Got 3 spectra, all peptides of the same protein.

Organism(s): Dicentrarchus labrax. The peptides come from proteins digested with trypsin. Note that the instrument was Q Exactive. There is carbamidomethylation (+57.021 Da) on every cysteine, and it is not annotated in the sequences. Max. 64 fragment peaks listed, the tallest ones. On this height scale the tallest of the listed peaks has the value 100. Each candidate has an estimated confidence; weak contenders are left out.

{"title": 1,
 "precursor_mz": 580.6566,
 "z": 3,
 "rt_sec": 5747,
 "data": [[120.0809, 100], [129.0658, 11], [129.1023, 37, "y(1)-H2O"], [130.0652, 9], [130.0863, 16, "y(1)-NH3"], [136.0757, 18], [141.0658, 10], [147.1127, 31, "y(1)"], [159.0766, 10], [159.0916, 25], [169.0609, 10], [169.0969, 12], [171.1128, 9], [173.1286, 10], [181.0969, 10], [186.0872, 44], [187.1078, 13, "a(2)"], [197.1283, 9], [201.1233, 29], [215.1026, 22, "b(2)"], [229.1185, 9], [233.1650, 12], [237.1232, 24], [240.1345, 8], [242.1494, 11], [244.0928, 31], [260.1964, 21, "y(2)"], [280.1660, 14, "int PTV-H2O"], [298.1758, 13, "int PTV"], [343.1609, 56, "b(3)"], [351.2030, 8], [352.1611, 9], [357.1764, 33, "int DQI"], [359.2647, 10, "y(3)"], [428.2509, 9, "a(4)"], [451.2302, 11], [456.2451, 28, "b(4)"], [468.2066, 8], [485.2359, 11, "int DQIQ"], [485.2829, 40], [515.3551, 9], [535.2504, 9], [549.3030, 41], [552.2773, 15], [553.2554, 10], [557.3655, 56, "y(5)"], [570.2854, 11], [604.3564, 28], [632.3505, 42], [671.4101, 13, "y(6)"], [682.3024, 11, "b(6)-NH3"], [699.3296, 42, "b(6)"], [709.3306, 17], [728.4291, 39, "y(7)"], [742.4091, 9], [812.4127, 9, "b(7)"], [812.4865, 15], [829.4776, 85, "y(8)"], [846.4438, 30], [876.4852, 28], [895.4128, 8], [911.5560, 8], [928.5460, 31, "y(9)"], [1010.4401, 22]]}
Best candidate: VDQIQDIVTGNPTVIK
How sure: 0.99
Looks chimeric with: RSIQFVDWCPTGFK [z=3] - y(3) 351.20, b(4) 485.28, y(5) 549.30, b(5) 632.35, y(6) 709.33, b(7) 846.44, y(7) 895.41, y(8) 1010.44

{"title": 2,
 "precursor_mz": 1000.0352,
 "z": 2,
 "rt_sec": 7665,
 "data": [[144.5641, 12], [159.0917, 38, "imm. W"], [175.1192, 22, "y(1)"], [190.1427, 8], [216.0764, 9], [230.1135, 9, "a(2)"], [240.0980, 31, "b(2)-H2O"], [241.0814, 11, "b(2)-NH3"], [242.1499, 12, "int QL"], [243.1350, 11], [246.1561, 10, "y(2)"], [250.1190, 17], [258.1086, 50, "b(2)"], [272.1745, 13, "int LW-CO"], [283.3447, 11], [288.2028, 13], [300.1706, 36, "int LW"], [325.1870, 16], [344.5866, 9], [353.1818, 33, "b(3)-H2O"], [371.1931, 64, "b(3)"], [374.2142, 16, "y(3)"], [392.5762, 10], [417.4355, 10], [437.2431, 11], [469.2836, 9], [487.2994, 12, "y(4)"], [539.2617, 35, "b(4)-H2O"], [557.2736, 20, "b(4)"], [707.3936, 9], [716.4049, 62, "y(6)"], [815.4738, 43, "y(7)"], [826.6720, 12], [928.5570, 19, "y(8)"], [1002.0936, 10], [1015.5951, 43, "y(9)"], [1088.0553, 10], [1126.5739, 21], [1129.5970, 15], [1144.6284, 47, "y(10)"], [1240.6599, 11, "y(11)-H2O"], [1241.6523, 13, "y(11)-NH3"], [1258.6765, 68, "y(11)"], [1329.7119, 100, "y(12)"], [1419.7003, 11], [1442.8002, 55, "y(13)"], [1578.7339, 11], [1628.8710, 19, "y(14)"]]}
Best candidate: EQLWLANESLVTQLQAR
How sure: 0.99

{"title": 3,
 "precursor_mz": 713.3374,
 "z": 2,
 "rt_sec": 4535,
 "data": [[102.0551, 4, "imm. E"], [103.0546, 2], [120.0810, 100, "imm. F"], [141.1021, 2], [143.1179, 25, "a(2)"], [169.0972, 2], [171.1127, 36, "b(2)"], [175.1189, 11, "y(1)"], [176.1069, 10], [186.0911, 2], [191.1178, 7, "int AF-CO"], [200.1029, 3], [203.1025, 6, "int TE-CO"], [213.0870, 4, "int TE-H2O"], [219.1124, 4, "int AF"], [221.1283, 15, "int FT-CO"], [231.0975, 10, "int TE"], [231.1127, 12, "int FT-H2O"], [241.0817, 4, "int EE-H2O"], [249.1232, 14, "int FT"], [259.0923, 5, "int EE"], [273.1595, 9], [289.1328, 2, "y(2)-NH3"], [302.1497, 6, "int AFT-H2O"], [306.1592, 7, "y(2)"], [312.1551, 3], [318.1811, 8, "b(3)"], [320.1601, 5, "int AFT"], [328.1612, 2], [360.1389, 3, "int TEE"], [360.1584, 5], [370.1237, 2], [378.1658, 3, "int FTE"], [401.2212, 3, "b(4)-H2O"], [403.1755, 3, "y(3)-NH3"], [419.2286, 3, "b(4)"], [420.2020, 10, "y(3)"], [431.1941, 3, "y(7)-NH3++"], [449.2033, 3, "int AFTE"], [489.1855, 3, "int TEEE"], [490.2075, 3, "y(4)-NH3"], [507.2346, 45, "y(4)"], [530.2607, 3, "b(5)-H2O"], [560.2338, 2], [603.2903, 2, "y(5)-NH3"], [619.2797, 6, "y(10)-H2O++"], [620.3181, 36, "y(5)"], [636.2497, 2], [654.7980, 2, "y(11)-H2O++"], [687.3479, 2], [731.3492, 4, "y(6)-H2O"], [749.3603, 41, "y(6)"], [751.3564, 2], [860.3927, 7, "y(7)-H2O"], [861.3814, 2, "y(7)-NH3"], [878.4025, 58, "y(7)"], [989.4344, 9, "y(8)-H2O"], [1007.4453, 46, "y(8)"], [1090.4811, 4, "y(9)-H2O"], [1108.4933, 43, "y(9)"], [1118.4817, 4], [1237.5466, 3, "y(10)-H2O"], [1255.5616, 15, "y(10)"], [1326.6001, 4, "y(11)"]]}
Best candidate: VAFTEEEISNMR
How sure: 0.99

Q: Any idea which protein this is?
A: IQ motif containing GTPase activating protein 2 (iqgap2, A0A8C4IQQ0).